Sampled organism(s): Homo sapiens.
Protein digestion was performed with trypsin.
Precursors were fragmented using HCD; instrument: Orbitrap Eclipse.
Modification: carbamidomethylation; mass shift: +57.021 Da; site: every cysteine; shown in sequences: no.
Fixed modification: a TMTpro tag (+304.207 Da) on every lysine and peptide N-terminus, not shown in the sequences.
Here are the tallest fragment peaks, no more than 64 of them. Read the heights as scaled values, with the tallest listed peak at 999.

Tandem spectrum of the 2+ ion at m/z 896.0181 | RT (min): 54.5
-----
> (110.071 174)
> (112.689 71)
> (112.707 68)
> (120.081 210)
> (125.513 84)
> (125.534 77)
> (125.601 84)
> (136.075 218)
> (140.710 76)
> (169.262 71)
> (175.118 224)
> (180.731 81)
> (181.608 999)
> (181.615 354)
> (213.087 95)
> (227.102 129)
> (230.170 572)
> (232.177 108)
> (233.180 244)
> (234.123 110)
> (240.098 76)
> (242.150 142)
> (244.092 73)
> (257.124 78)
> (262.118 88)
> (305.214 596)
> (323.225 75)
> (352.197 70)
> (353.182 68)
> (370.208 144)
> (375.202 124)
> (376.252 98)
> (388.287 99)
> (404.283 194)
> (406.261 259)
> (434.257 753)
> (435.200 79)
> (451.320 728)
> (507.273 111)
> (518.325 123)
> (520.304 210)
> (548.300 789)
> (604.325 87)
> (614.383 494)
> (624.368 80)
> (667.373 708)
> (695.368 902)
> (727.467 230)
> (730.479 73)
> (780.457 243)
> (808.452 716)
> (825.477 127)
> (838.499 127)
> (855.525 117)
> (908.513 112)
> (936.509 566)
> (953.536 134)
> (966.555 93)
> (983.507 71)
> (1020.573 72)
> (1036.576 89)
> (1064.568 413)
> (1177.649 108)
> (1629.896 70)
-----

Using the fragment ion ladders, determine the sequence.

The precursor at m/z 896.0181, charge 2+, has a neutral mass of 1790.022 Da.

y ladder from the C-terminus, baseline water + proton = 19.018:
y1 451.320: +432.302 = K(+304.21)
y2 614.383: +163.063 = Y
y3 727.467: +113.084 = L/I
y4 855.525: +128.058 = Q
How far from the last y ion to MH+? 935.50 = an open gap

b ladder from the N-terminus, baseline proton = 1.007:
b1 434.257: +433.250 = E with the terminal +304.21
b2 548.300: +114.043 = N
b3 695.368: +147.068 = F
b4 808.452: +113.084 = L/I
b5 936.509: +128.057 = Q
b6 1064.568: +128.059 = Q
b7 1177.649: +113.081 = L/I
Step from the last b ion to MH+ less water: 595.37 = a gap, perhaps K(+304.21) + Y

The peptide in the match is ENFLQQLYK, at 1790.022 Da by calculation. The masses do not tell L from I, so that choice is not read from the ladders.

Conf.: 99%
Annotation:
m/z 120.081: imm(F)
m/z 136.075: imm(Y)
m/z 234.123: internal NF-CO
m/z 242.150: internal LQ
m/z 257.124: internal QQ
m/z 262.118: internal NF
m/z 305.214: cleaved tag
m/z 370.208: internal LQQ
m/z 375.202: internal NFL
m/z 406.261: a1
m/z 434.257: b1
m/z 451.320: y1
m/z 520.304: a2
m/z 548.300: b2
m/z 614.383: y2
m/z 667.373: a3
m/z 695.368: b3
m/z 727.467: y3
m/z 780.457: a4
m/z 808.452: b4
m/z 838.499: y4-NH3
m/z 855.525: y4
m/z 908.513: a5
m/z 936.509: b5
m/z 966.555: y5-NH3
m/z 1036.576: a6
m/z 1064.568: b6
m/z 1177.649: b7